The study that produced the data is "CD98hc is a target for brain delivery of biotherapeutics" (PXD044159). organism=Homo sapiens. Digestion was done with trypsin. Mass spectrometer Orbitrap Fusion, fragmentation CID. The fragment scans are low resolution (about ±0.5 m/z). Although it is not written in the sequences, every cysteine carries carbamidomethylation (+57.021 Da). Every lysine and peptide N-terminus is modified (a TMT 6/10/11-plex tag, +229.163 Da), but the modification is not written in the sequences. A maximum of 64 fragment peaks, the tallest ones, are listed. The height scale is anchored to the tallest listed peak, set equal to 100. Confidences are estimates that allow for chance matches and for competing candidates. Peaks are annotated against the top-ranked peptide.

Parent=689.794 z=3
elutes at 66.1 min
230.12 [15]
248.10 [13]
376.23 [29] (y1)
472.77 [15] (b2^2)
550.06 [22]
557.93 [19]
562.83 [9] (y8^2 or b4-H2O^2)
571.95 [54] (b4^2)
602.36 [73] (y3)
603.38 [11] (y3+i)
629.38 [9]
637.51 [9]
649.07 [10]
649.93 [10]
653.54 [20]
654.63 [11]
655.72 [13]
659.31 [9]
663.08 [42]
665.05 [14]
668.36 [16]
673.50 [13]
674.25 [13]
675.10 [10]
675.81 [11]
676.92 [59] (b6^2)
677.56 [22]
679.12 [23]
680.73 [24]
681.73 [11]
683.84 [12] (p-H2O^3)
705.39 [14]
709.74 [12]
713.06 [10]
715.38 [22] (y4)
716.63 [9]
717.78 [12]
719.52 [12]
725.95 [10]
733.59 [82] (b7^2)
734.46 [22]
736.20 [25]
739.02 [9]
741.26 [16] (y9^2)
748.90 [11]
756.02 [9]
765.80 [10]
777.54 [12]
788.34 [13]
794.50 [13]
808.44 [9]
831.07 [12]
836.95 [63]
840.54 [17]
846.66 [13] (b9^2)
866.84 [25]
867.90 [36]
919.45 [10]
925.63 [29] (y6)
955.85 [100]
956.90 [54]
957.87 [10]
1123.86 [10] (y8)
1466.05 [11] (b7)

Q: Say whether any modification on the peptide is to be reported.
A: The answer is no.

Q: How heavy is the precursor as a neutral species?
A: That works out to 2066.360 Da: (m/z − 1.00728) × 3.

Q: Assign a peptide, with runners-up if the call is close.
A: {"KKPTPIIPEK": 0.99}